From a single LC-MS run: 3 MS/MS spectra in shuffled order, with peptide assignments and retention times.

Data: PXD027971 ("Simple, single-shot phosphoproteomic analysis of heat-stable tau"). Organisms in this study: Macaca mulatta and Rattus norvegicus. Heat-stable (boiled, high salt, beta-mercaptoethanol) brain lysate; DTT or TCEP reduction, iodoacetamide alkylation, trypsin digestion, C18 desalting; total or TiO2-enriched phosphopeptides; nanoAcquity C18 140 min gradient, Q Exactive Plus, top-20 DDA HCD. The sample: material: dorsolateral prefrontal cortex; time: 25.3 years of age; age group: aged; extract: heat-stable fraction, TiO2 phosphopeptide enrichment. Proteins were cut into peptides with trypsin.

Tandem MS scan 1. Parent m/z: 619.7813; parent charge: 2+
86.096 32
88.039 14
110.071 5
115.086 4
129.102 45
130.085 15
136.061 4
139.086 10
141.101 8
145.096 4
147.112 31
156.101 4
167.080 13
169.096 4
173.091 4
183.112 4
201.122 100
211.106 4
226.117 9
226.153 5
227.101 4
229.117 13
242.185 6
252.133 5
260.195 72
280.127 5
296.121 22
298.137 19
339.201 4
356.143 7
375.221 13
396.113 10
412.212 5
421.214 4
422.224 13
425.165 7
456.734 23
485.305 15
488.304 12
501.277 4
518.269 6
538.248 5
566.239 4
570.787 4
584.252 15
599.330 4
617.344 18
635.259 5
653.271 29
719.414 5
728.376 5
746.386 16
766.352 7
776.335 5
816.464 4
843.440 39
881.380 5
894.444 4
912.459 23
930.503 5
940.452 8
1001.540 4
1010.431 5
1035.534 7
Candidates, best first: {"DIS[+79.9663]PEEIDLK": "99%"}
Ion assignments:
* 86.096 = immonium L/I
* 88.039 = a1+
* 129.102 = y1-H2O+
* 130.085 = y1-NH3+
* 147.112 = y1+
* 201.122 = a2+
* 211.106 = b2-H2O+
* 227.101 = int(PE)
* 229.117 = b2+
* 242.185 = y2-H2O+
* 260.195 = y2+
* 298.137 = b3-H3PO4+
* 356.143 = int(PEE)
* 375.221 = y3+
* 396.113 = b3+
* 422.224 = y7++
* 456.734 = y8-H3PO4++
* 488.304 = y4+
* 570.787 = parent-H3PO4++
* 584.252 = int(PEEID)
* 599.330 = y5-H2O+
* 617.344 = y5+
* 653.271 = b6-H3PO4+
* 728.376 = y6-H2O+
* 746.386 = y6+
* 766.352 = b7-H3PO4+
* 843.440 = y7+
* 881.380 = b8-H3PO4+
* 912.459 = y8-H3PO4+
* 1010.431 = y8+
Eluted at 94.6 min

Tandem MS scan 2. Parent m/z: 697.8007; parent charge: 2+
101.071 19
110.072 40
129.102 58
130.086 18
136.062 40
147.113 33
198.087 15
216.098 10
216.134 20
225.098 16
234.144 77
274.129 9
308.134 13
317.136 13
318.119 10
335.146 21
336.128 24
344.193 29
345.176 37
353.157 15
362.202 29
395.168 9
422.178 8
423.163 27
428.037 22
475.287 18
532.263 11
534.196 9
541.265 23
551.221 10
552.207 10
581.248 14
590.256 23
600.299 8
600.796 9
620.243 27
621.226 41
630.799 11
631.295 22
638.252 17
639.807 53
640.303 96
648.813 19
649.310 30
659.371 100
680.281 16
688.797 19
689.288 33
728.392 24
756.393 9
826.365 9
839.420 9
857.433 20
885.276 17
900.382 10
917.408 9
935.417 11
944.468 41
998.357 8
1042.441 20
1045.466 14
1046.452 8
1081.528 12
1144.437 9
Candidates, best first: {"QSHSES[+79.9663]PSLQSK": "99%"}
Ion assignments:
* 101.071 = a1+
* 110.072 = immonium H
* 129.102 = y1-H2O+
* 130.086 = y1-NH3+
* 147.113 = y1+
* 198.087 = b2-H2O+
* 216.098 = b2+
* 216.134 = y2-H2O+
* 225.098 = int(SH)
* 234.144 = y2+
* 335.146 = b3-H2O+
* 336.128 = b3-NH3+
* 344.193 = y3-H2O+
* 345.176 = y3-NH3+
* 353.157 = b3+
* 362.202 = y3+
* 422.178 = b4-H2O+
* 423.163 = b4-NH3+
* 475.287 = y4+
* 541.265 = y10-H3PO4++
* 551.221 = b5-H2O+
* 552.207 = b5-NH3+
* 581.248 = y10-H2O++
* 590.256 = y10++
* 638.252 = b6-H3PO4+
* 648.813 = parent-H3PO4++
* 659.371 = y6+
* 688.797 = parent-H2O++
* 689.288 = parent-NH3++
* 728.392 = y7-H3PO4+
* 826.365 = y7+
* 857.433 = y8-H3PO4+
* 935.417 = b9-H3PO4+
* 944.468 = y9-H3PO4+
* 1042.441 = y9+
* 1081.528 = y10-H3PO4+
* 1144.437 = b10-NH3+
Eluted at 27.6 min

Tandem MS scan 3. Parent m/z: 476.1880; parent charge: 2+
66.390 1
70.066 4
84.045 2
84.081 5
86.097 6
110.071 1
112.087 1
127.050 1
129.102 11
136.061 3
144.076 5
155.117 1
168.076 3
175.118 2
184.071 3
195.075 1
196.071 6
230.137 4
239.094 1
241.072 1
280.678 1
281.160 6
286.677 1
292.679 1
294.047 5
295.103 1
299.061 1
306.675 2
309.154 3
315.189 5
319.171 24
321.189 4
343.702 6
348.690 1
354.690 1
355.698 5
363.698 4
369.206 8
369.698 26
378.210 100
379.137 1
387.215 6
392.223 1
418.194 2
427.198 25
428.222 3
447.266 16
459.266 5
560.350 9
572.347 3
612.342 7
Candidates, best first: {"S[+79.9663]GS[+79.9663]IKGSR": "99%"}
Ion assignments:
* 84.081 = immonium K-NH3
* 86.097 = immonium L/I
* 112.087 = immonium R-NH3
* 127.050 = b2-H3PO4+
* 175.118 = y1+
* 280.678 = y5++
* 294.047 = b3-H3PO4+
* 315.189 = y6-H3PO4++
* 319.171 = y3+
* 343.702 = y7-H3PO4++
* 427.198 = parent-H3PO4++
* 447.266 = y4+
* 560.350 = y5+
Eluted at 14.5 min